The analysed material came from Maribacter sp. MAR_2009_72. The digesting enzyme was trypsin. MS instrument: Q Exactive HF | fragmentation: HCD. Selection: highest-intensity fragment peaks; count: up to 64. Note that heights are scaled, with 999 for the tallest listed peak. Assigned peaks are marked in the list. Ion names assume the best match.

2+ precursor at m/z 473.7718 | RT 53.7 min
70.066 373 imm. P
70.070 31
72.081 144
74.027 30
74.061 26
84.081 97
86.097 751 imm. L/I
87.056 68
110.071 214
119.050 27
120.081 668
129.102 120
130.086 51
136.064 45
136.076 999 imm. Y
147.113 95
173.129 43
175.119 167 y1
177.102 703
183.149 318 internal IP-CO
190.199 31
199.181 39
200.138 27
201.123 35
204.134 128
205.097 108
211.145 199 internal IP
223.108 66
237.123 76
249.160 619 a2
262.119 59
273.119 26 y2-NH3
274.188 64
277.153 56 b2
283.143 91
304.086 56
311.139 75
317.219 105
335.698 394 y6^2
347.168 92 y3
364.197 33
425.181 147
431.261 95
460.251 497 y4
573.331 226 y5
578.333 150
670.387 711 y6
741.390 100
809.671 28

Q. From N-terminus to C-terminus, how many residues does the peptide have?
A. Its length is 8 residues.

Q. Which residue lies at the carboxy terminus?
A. Arginine (R).

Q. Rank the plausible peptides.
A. YIPLLGDR (confidence 99%)

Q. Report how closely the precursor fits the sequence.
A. From the calculated m/z, 473.7715, an error of +0.7 ppm follows.